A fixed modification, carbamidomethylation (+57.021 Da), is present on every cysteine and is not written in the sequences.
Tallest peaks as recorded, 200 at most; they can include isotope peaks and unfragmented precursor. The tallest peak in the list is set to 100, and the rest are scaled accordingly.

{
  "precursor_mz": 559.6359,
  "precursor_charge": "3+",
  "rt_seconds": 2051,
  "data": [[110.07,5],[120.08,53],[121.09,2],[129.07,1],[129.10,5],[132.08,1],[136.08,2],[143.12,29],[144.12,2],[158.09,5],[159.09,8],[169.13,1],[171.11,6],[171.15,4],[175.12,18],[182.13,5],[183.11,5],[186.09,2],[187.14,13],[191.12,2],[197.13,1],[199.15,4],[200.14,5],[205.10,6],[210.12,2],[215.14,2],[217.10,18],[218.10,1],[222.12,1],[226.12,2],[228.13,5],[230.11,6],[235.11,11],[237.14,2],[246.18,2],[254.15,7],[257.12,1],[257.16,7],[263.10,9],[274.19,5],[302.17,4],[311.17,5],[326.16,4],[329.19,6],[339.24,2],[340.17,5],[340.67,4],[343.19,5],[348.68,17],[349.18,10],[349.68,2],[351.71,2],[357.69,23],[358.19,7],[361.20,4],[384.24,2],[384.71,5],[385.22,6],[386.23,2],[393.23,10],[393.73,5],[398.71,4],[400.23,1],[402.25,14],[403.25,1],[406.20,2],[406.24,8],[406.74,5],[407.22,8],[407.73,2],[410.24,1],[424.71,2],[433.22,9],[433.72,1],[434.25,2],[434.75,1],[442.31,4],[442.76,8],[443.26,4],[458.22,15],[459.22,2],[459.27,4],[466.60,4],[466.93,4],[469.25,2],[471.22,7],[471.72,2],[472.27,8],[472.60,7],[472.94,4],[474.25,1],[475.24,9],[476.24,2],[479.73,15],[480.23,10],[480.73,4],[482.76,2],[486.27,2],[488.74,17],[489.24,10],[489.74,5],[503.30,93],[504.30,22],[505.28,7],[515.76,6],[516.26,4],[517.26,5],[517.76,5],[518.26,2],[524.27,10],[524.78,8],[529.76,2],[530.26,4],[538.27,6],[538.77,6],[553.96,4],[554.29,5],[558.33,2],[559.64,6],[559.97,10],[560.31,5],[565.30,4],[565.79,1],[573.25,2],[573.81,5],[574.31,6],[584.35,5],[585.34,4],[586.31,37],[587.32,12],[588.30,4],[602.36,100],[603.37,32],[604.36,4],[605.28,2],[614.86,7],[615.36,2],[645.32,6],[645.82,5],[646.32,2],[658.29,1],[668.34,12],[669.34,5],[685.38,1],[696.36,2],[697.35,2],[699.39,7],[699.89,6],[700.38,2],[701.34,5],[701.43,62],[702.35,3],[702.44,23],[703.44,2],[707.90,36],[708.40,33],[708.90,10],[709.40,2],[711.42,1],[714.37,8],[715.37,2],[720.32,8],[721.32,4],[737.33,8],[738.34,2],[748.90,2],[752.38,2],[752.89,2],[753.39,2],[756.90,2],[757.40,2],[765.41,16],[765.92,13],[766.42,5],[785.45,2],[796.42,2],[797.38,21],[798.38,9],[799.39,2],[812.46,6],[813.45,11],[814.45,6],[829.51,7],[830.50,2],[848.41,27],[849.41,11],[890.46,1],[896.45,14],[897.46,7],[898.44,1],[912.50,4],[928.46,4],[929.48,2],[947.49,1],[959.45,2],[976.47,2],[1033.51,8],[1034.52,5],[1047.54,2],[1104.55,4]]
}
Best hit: FDWRDKQVVTQVR 0.99
Mods: none
Elemental formula: C75H117N23O21
Precursor error: +3.8 ppm
Backbone bonds with an ion: 12 of 12
Measured neutral mass: 1675.886 Da
Order not shown by the fragments: none
Assigned peaks: 120.08 F immonium, 121.09 F immonium+i, 158.09 y1-NH3, 159.09 W immonium, 171.15 int. VV-CO, 175.12 y1, 199.15 int. VV, 200.14 int. QV-CO, 228.13 int. QV, 230.11 int. TQ, 235.11 a2, 257.16 y2-NH3, 263.10 b2, 274.19 y2, 311.17 int. VTQ-H2O, 329.19 int. VTQ, 343.19 int. WR, 384.24 y3-H2O, 385.22 y3-NH3, 402.25 y3, 403.25 y3+i, 406.24 y7-H2O²⁺, 406.74 y7-H2O²⁺+i, 410.24 y10³⁺, 424.71 b6²⁺, 458.22 int. DWR, 459.22 int. DWR+i, 472.27 y11³⁺, 472.60 y11³⁺+i, 472.94 y11³⁺+2i, 479.73 b7-H2O²⁺, 480.23 b7-H2O²⁺+i, 480.73 b7-H2O²⁺+2i, 486.27 y4-NH3, 488.74 b7²⁺, 489.24 b7²⁺+i, 489.74 b7²⁺+2i, 503.30 y4, 504.30 y4+i, 529.76 b8-NH3²⁺, 538.27 b8²⁺, 538.77 b8²⁺+i, 553.96 parent-NH3³⁺, 554.29 parent-NH3³⁺+i, 559.64 parent³⁺, 559.97 parent³⁺+i, 560.31 parent³⁺+2i, 573.25 int. DWRD, 584.35 y5-H2O, 585.34 y5-NH3, 586.31 int. WRDK, 587.32 int. WRDK+i, 602.36 y5, 603.37 y5+i, 605.28 b4, 614.86 y10²⁺, 615.36 y10²⁺+i, 699.39 y11-NH3²⁺, 699.89 y11-NH3²⁺+i, 701.43 y6, 702.44 y6+i, 703.44 y6+2i, 707.90 y11²⁺, 708.40 y11²⁺+i, 708.90 y11²⁺+2i, 709.40 y11²⁺+3i, 720.32 b5, 721.32 b5+i, 756.90 y12-NH3²⁺, 757.40 y12-NH3²⁺+i, 765.41 y12²⁺, 765.92 y12²⁺+i, 766.42 y12²⁺+2i, 812.46 y7-NH3, 848.41 b6, 849.41 b6+i, 959.45 b7-NH3, 976.47 b7

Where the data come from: Sample origin: Homo sapiens. Enzyme: trypsin. These are HCD spectra.